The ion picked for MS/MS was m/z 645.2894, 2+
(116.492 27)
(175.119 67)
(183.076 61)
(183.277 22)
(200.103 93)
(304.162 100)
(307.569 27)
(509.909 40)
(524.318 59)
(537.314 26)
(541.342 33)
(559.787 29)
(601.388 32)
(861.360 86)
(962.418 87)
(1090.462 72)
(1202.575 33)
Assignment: AQQTADE(cam)ANER 0.30 or AQQTAD(cam)EANER 0.25 or AQQTADEANE(cam)R 0.20
Fragment annotation, assuming the first: 175.119 is y1; 183.076 is b2-NH3; 200.103 is b2; 304.162 is y2; 962.418 is y8

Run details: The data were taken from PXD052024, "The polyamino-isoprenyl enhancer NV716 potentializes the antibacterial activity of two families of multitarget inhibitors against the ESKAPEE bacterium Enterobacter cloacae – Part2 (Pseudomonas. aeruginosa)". The sample comes from Pseudomonas aeruginosa BWHPSA046. Recorded for this sample: strain: PAO1; material: total cell lysate; extract: streptavidin enrichment of desthiobiotin-clicked proteins. Proteolysis: trypsin. What were the spectra measured on? Q Exactive Plus. Fragment m/z values are singly charged equivalents where a charge could be assigned, and as recorded otherwise.